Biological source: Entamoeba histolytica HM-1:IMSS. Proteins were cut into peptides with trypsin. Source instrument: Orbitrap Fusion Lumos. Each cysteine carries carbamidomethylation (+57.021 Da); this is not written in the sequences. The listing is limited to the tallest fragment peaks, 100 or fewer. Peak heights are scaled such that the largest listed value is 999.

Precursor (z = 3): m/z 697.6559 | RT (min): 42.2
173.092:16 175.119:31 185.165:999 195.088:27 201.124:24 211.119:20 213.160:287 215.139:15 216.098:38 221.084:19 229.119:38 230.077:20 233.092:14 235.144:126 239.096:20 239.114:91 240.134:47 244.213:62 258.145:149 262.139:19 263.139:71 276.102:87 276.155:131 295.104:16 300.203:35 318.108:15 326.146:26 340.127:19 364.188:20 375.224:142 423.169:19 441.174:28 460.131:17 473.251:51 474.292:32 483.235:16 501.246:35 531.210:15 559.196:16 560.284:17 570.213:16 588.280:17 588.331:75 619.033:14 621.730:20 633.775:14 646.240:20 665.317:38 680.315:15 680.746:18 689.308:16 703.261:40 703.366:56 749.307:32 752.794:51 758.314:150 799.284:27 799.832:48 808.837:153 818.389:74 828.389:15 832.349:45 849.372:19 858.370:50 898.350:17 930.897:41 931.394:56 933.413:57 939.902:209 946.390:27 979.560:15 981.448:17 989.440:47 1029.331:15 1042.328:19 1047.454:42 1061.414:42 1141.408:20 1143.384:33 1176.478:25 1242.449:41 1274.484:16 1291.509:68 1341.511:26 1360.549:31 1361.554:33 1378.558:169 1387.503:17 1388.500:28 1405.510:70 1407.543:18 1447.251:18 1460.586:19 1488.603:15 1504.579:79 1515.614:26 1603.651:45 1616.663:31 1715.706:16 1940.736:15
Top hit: LVYVTHSDENDDDNVVEK (0.99)
Modified residues: none
Calculated monoisotopic mass: 2089.9440 Da
Precursor mass error: +0.9 ppm
Bonds covered: 14 of 17
Marked peaks: a2 185.165; internal-VT 201.124; internal-TH-CO 211.119; b2 213.160; internal-VE 229.119; internal-ND 230.077; internal-VY-CO 235.144; internal-TH 239.114; y2-H2O 258.145; internal-VY 263.139; y2 276.155; internal-THS 326.146; internal-HSD 340.127; internal-YVT 364.188; y3 375.224; internal-THSD 441.174; internal-NDDD 460.131; y4 474.292; internal-YVTH 501.246; y5 588.331; y6 703.366; y13-H2O++ 749.307; y13++ 758.314; y14-H2O++ 799.832; y14++ 808.837; y7 818.389; y15-H2O++ 849.372; y15++ 858.370; y16-H2O++ 930.897; y16-NH3++ 931.394; y8 933.413; y16++ 939.902; y17++ 989.440; y9 1047.454; y11-NH3 1274.484; y12-H2O 1360.549; y12-H2O isotope 1361.554; y12 1378.558; y13 1515.614; y14 1616.663